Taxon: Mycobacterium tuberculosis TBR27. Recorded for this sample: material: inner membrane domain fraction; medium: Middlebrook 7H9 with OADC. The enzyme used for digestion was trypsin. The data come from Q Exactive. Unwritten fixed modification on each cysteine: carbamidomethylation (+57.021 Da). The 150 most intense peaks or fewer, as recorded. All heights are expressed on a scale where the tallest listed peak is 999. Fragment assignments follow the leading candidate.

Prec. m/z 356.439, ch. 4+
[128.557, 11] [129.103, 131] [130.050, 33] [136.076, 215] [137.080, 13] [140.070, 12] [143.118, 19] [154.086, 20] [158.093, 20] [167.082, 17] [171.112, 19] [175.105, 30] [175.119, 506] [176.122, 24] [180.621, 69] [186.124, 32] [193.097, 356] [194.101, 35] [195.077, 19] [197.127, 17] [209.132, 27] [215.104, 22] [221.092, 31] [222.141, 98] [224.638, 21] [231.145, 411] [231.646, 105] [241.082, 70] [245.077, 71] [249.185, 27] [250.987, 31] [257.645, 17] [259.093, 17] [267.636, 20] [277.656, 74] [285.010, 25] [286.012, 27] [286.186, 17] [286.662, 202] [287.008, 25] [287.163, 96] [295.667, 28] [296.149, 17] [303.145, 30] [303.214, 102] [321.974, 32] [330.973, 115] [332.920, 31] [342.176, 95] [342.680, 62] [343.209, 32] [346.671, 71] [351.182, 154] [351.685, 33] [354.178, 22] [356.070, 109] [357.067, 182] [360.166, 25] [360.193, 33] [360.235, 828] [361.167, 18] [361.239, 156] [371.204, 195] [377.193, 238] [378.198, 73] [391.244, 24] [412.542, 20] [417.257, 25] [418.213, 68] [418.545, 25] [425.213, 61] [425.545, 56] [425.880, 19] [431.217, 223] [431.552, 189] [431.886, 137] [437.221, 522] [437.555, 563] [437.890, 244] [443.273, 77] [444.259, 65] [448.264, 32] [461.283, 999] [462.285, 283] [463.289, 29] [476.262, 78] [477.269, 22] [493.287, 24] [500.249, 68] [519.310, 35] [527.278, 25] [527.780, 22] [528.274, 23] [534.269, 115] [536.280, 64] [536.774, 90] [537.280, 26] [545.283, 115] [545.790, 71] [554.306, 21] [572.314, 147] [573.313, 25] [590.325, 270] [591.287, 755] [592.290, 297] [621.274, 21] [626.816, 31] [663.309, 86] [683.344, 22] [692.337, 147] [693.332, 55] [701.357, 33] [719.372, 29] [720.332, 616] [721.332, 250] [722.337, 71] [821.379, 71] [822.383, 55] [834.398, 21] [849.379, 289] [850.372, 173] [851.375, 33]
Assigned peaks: y1 +R at 175.119, y2 +K at 303.214, y3 +G at 360.235, y3++ at 180.621, y4 +T at 461.283, y4++ at 231.145, y5 +E at 590.325, y5++ at 295.667, y6 +E at 719.372, y7 +D at 834.398, y9++ +RV at 545.283, y10++ +Y at 626.816, y10+++ at 418.213, y11+++ +G at 437.221, b2 +IG at 171.112, y1-NH3 at 158.093, y2-NH3 at 286.186, y3-NH3 at 343.209, y4-H2O at 443.273, y4-NH3 at 444.259, y4-H2O++ at 222.141, y6-H2O at 701.357, y6-H2O++ at 351.182, y9-H2O++ at 536.280, y9-NH3++ at 536.774, b5-NH3 at 572.314, b5-NH3++ at 286.662, a2 at 143.118, internal GK at 186.124, internal GY-CO at 193.097, internal VD at 215.104, internal GY at 221.092, internal EE-H2O at 241.082, internal DE at 245.077, internal EE at 259.093, internal RVD at 371.204, internal GYR at 377.193, internal GYRV at 476.262, internal RVDE at 500.249, internal YRVD at 534.269, imm(Y) at 136.076, imm(Y) M+1 at 137.080, y1 M+1 at 176.122, internal GY-CO M+1 at 194.101, y4++ M+1 at 231.646, b5-NH3++ M+1 at 287.163, y6-H2O++ M+1 at 351.685, y3 M+1 at 361.239, internal GYR M+1 at 378.198, y10+++ M+1 at 418.545, y11+++ M+1 at 437.555, y11+++ M+2 at 437.890, y4 M+1 at 462.285, y4 M+2 at 463.289, internal GYRV M+1 at 477.269, y9-NH3++ M+1 at 537.280, y9++ M+1 at 545.790, b5-NH3 M+1 at 573.313
ID: IGYRVDEETGKR
ID confidence: 0.99
PTMs: none; Chemical formula: C60H99N19O21; Theoretical neutral mass: 1421.7263 Da; Explained intensity: 61%; Cleavages seen: 10 of 11; Source protein: Large ribosomal subunit protein uL24 (rplX, P9WHB7); Species: Mycobacterium tuberculosis; Precursor neutral mass: 1421.727 Da; Residues whose order the peaks leave open: R4-V5